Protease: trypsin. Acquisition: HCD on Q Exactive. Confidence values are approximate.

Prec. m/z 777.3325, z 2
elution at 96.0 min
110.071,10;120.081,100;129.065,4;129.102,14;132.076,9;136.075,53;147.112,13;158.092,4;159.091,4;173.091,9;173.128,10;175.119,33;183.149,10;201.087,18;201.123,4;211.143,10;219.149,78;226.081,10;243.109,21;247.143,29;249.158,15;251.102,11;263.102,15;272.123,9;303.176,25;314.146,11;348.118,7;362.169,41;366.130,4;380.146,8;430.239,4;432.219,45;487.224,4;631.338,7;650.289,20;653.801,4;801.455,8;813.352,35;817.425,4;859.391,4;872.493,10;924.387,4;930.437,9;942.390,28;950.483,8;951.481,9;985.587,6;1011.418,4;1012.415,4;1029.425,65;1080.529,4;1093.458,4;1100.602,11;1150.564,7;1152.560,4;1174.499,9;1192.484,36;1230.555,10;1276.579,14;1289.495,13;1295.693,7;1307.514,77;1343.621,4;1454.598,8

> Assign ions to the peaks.
120.08 is imm(F), 129.07 is internal GA, 136.08 is imm(Y), 158.09 is y1-NH3+, 159.09 is imm(W), 175.12 is y1+, 219.15 is a2+, 247.14 is b2+, 251.10 is internal YS, 263.10 is internal FD, 303.18 is y3+, 348.12 is internal W[+31.9898]E, 362.17 is b3+, 366.13 is internal DYS, 380.15 is internal YSE, 432.22 is y4+, 650.29 is y5+, 813.35 is y6+, 924.39 is y7-H2O+, 942.39 is y7+, 1011.42 is y8-H2O+, 1012.42 is y8-H2O+ M+1, 1029.43 is y8+, 1192.48 is y9+, 1289.50 is y10-H2O+, 1307.51 is y10+

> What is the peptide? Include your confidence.
VFDYSEYW[+31.9898]EGAR
Conf.: 90%

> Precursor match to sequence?
The deviation from the calculated m/z of 777.3308 is +2.2 ppm.

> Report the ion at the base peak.
The ion imm(F) accounts for m/z 120.081: the immonium ion of phenylalanine.

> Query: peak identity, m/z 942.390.
The peak at m/z 942.390 is assigned to y7+, which represents the last 7 residues (EYWEGAR), charge 1+.

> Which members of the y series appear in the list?
y1, y3, y4, y5, y6, y7, y8, y9 and y10.